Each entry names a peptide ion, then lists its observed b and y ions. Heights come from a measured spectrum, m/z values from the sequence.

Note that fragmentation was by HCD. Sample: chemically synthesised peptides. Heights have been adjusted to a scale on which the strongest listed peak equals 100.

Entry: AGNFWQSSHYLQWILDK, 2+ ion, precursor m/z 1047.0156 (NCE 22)
[
	147.1128 / 26% [y1]
	243.1088 / 10% [b3]
	375.2238 / 100% [y3]
	390.1772 / 18% [b4]
	488.3079 / 54% [y4]
	576.2565 / 37% [b5]
	674.3872 / 54% [y5]
	704.3151 / 27% [b6]
	710.3256 / 19% [b12++]
	759.3910 / 6% [y12++]
	791.3471 / 11% [b7]
	802.4457 / 34% [y6]
	803.3653 / 44% [b13++]
	852.4307 / 41% [y13++]
	859.9073 / 37% [b14++]
	878.3792 / 7% [b8]
	915.5298 / 20% [y7]
	925.9648 / 24% [y14++]
	973.9628 / 57% [b16++]
	982.9863 / 26% [y15++]
	1011.4971 / 10% [y16++]
	1015.4380 / 33% [b9]
	1078.5931 / 36% [y8]
	1178.5013 / 26% [b10]
	1215.6521 / 29% [y9]
	1291.5854 / 31% [b11]
	1302.6841 / 23% [y10]
	1389.7162 / 52% [y11]
	1419.6440 / 40% [b12]
	1517.7747 / 25% [y12]
	1605.7234 / 17% [b13]
	1703.8540 / 9% [y13]
	1718.8074 / 41% [b14]
	1831.8915 / 15% [b15]
	1946.9185 / 9% [b16]
]

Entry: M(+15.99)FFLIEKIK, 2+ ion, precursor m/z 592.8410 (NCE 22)
[
	147.1128 / 31% [y1]
	260.1969 / 14% [y2]
	295.1111 / 63% [b2]
	388.2918 / 23% [y3]
	442.1795 / 51% [b3]
	445.7891 / 9% [y7++]
	517.3344 / 28% [y4]
	555.2635 / 28% [b4]
	630.4185 / 43% [y5]
	668.3477 / 12% [b5]
	743.5026 / 67% [y6]
	797.3902 / 14% [b6]
	890.5710 / 100% [y7]
	925.4852 / 8% [b7]
	1037.6394 / 11% [y8]
	1038.5692 / 33% [b8]
]

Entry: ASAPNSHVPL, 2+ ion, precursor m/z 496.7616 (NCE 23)
[
	159.0764 / 12% [b2]
	229.1547 / 63% [y2]
	230.1135 / 4% [b3]
	328.2231 / 2% [y3]
	382.2085 / 100% [y7++]
	417.7271 / 59% [y8++]
	431.2143 / 7% [b9++]
	461.2431 / 8% [y9++]
	552.3140 / 2% [y5]
	665.3002 / 4% [b7]
	666.3569 / 3% [y6]
	763.4097 / 67% [y7]
	764.3686 / 51% [b8]
	834.4468 / 16% [y8]
	921.4789 / 3% [y9]
]

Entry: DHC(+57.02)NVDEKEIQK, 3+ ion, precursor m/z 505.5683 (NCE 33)
[
	147.1128 / 48% [y1]
	253.0931 / 100% [b2]
	259.1526 / 3% [y4++]
	264.0870 / 2% [b4++]
	275.1714 / 16% [y2]
	313.6212 / 2% [b5++]
	323.2001 / 13% [y5++]
	371.1347 / 2% [b6++]
	387.7214 / 38% [y6++]
	388.2554 / 15% [y3]
	413.1238 / 28% [b3]
	445.2349 / 6% [y7++]
	494.7691 / 4% [y8++]
	499.7035 / 1% [b8++]
	517.2980 / 42% [y4]
	527.1667 / 51% [b4]
	551.7906 / 6% [y9++]
	564.2247 / 30% [b9++]
	620.7668 / 13% [b10++]
	626.2351 / 38% [b5]
	631.8059 / 34% [y10++]
	645.3930 / 18% [y5]
	684.7961 / 3% [b11++]
	741.2621 / 47% [b6]
	774.4356 / 14% [y6]
	870.3047 / 17% [b7]
	889.4625 / 20% [y7]
	998.3996 / 2% [b8]
	1127.4423 / 2% [b9]
	1240.5262 / 2% [b10]
]

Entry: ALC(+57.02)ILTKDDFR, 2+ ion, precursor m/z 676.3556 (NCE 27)
[
	175.1190 / 4% [y1]
	185.1284 / 7% [b2]
	322.1874 / 100% [y2]
	345.1591 / 43% [b3]
	437.2143 / 9% [y3]
	447.7376 / 2% [y7++]
	458.2432 / 17% [b4]
	504.2797 / 6% [y8++]
	552.2413 / 11% [y4]
	571.3272 / 6% [b5]
	584.2950 / 53% [y9++]
	640.8370 / 10% [y10++]
	672.3749 / 6% [b6]
	680.3362 / 17% [y5]
	781.3839 / 40% [y6]
	800.4698 / 1% [b7]
	894.4680 / 54% [y7]
	915.4968 / 5% [b8]
	1007.5520 / 23% [y8]
	1030.5238 / 55% [b9]
	1167.5826 / 17% [y9]
	1177.5922 / 2% [b10]
]

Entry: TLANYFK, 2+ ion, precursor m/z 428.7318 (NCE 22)
[
	147.1128 / 2% [y1]
	215.1390 / 26% [b2]
	286.1761 / 2% [b3]
	294.1812 / 3% [y2]
	378.2080 / 5% [y6++]
	457.2445 / 2% [y3]
	571.2875 / 7% [y4]
	642.3246 / 100% [y5]
	755.4086 / 8% [y6]
]

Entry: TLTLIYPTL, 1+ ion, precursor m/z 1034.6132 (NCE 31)
[
	215.1390 / 70% [b2]
	316.1867 / 70% [b3]
	330.2024 / 100% [y3]
	429.2708 / 76% [b4]
	493.2657 / 66% [y4]
	542.3548 / 44% [b5]
]

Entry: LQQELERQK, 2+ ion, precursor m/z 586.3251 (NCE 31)
[
	147.1128 / 4% [y1]
	242.1499 / 53% [b2]
	370.2085 / 9% [b3]
	431.2725 / 16% [y3]
	465.7538 / 18% [y7++]
	499.2511 / 7% [b4]
	529.7831 / 27% [y8++]
	560.3151 / 22% [y4]
	673.3992 / 24% [y5]
	802.4418 / 36% [y6]
	897.4789 / 7% [b7]
	930.5003 / 100% [y7]
	1025.5375 / 4% [b8]
	1058.5588 / 4% [y8]
]

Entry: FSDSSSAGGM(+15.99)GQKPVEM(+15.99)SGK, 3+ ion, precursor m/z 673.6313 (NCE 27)
[
	147.1128 / 2% [y1]
	204.1343 / 5% [y2]
	235.1077 / 48% [b2]
	291.1663 / 7% [y3]
	350.1347 / 22% [b3]
	382.1864 / 2% [y7++]
	437.1667 / 13% [b4]
	438.2017 / 5% [y4]
	446.2339 / 3% [y8++]
	524.1987 / 6% [b5]
	538.7739 / 2% [y10++]
	567.2443 / 7% [y5]
	612.2916 / 3% [y11++]
	640.8023 / 10% [y12++]
	666.3127 / 1% [y6]
	669.3130 / 49% [y13++]
	682.2679 / 2% [b7]
	704.8316 / 40% [y14++]
	748.3476 / 76% [y15++]
	763.3655 / 33% [y7]
	791.3461 / 1% [b16++]
	791.8636 / 67% [y16++]
	835.3796 / 72% [y17++]
	891.4604 / 6% [y8]
	892.8931 / 100% [y18++]
	936.4091 / 71% [y19++]
	936.8906 / 66% [b19++]
	1076.5405 / 4% [y10]
	1280.5973 / 2% [y12]
	1337.6188 / 3% [y13]
]

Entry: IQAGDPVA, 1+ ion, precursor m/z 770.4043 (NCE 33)
[
	189.1234 / 5% [y2]
	242.1499 / 94% [b2]
	286.1761 / 100% [y3]
	313.1870 / 20% [b3]
	370.2085 / 6% [b4]
	401.2031 / 8% [y4]
	485.2354 / 29% [b5]
	529.2617 / 11% [y6]
	582.2882 / 2% [b6]
	657.3203 / 2% [y7]
	681.3566 / 8% [b7]
]

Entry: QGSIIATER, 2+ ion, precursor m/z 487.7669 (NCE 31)
[
	175.1190 / 16% [y1]
	186.0873 / 9% [b2]
	273.1194 / 6% [b3]
	295.1689 / 2% [y5++]
	304.1616 / 4% [y2]
	386.2034 / 2% [b4]
	405.2092 / 20% [y3]
	476.2463 / 100% [y4]
	589.3304 / 81% [y5]
	702.4145 / 16% [y6]
	789.4465 / 28% [y7]
	846.4680 / 16% [y8]
]

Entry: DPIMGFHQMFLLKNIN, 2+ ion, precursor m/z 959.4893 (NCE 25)
[
	133.0608 / 4% [y1]
	213.0870 / 4% [b2]
	326.1711 / 15% [b3]
	457.2115 / 8% [b4]
	488.2827 / 30% [y4]
	514.2330 / 6% [b5]
	601.3668 / 12% [y5]
	659.3096 / 7% [b11++]
	661.3014 / 5% [b6]
	714.4509 / 10% [y6]
	715.8516 / 5% [b12++]
	731.3872 / 7% [y12++]
	779.8991 / 12% [b13++]
	796.9074 / 18% [y13++]
	798.3604 / 5% [b7]
	836.9205 / 60% [b14++]
	853.4495 / 6% [y14++]
	861.5193 / 6% [y7]
	893.4626 / 100% [b15++]
	901.9758 / 94% [y15++]
	926.4189 / 6% [b8]
	1057.4594 / 8% [b9]
	1204.5278 / 13% [b10]
	1317.6118 / 17% [b11]
	1430.6959 / 20% [b12]
]

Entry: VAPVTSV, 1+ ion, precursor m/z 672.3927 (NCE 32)
[
	118.0863 / 1% [y1]
	171.1128 / 5% [b2]
	205.1183 / 6% [y2]
	268.1656 / 36% [b3]
	306.1660 / 34% [y3]
	367.2340 / 7% [b4]
	405.2344 / 3% [y4]
	468.2816 / 5% [b5]
	502.2871 / 100% [y5]
	555.3137 / 3% [b6]
	573.3243 / 6% [y6]
]

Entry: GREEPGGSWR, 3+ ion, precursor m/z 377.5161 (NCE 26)
[
	175.1190 / 12% [y1]
	214.1299 / 8% [b2]
	224.6188 / 8% [y3++]
	236.6112 / 1% [b4++]
	253.1295 / 23% [y4++]
	281.6403 / 4% [y5++]
	285.1375 / 10% [b5++]
	313.6483 / 14% [b6++]
	330.1666 / 35% [y6++]
	342.1590 / 7% [b7++]
	343.1725 / 18% [b3]
	361.1983 / 28% [y2]
	448.2303 / 24% [y3]
	472.2150 / 94% [b4]
	505.2518 / 67% [y4]
	562.2732 / 100% [y5]
	626.2892 / 11% [b6]
	659.3260 / 14% [y6]
	683.3107 / 4% [b7]
]